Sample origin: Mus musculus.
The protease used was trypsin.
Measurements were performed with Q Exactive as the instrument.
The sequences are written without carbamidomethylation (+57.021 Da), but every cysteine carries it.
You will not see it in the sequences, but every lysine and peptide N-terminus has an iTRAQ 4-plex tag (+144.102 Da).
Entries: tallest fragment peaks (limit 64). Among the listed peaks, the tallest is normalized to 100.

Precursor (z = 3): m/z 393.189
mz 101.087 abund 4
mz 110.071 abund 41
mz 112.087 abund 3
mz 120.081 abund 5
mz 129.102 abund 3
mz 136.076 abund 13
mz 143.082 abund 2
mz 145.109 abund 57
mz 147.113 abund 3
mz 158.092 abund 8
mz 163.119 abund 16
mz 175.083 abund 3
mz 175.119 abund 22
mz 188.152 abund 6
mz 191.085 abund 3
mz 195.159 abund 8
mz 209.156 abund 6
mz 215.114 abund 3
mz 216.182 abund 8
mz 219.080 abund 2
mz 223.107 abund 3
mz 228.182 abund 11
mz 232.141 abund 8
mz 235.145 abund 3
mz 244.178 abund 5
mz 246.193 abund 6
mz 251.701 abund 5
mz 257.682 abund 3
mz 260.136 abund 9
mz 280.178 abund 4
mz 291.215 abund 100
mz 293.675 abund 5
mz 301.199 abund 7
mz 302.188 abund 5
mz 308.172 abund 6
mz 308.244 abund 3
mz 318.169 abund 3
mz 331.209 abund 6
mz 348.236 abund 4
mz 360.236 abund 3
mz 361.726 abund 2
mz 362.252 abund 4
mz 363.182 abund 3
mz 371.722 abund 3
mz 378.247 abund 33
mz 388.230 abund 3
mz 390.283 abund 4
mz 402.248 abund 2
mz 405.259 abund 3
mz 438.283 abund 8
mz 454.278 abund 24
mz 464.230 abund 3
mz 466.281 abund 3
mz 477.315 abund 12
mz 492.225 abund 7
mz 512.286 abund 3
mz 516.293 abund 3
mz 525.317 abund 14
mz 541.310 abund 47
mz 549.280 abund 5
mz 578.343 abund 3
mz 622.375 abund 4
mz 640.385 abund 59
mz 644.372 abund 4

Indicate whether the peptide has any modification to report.
None to report.

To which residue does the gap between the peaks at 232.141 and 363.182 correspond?
That is a gap of 131.041, so it matches methionine (M) (residue mass 131.040).

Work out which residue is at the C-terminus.
Arginine, written R.

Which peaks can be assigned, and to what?
175.119 is y1 +R; 331.209 is y3 +VG; 549.280 is y5 +SM; 232.141 is b1 +S; 363.182 is b2 +M; 492.225 is b3 +E; 158.092 is y1-NH3; 215.114 is y2-NH3; 464.230 is a3; 110.071 is immonium H; 112.087 is immonium R-NH3; 145.109 is cleaved tag

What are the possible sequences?
1. SMEHSMVGR [98%]

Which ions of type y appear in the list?
y1, y3 and y5.

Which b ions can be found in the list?
b1, b2 and b3.

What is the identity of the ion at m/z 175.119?
The ion observed at m/z 175.119 is y1. It represents the last residue (R), charge 1+.

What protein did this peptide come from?
Radial spoke head protein 3 homolog A (Rsph3a, Q3UFY4), residues 429 to 437 (other genes whose proteins hold it: 1).